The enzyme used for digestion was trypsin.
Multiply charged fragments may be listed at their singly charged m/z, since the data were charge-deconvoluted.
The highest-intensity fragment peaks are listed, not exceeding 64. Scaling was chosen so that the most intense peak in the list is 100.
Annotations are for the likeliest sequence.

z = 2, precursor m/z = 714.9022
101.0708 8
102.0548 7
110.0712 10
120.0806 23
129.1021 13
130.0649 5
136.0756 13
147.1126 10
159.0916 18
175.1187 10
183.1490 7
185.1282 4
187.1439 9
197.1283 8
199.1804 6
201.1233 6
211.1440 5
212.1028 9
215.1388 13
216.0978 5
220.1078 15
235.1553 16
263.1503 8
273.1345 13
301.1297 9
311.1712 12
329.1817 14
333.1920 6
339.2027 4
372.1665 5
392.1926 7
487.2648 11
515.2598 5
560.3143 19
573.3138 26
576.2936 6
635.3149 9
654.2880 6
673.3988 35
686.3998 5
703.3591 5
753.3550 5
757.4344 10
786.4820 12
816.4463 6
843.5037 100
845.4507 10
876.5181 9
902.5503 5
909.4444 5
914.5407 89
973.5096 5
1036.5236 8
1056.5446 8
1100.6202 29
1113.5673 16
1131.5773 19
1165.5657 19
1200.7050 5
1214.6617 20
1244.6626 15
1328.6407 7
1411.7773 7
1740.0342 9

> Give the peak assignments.
ion	m/z
y1	175.1187
y5	560.3143
y6	673.3988
y7	786.4820
y8	843.5037
y9	914.5407
y10	1100.6202
y11	1214.6617
b2	215.1388
b3	329.1817
b4	515.2598
b2-H2O	197.1283
b3-H2O	311.1712
a2	187.1439
a4	487.2648
int LS	201.1233
int TN	216.0978
int NW-CO	273.1345
int NW	301.1297
int NWA	372.1665
imm Q	101.0708
imm W	159.0916

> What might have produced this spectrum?
LTNWAGILSQGLR - confident

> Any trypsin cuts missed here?
No missed cleavages.

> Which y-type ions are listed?
y1, y5, y6, y7, y8, y9, y10 and y11.

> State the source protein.
Poly [ADP-ribose] polymerase (LOC104240562, A0A1U7XVR6, Nicotiana sylvestris), residues 484 to 496 (not unique: other genes encoding it, 2).

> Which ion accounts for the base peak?
The identity of the m/z 843.5037 peak is y8: the last 8 residues (GILSQGLR), charge 1+.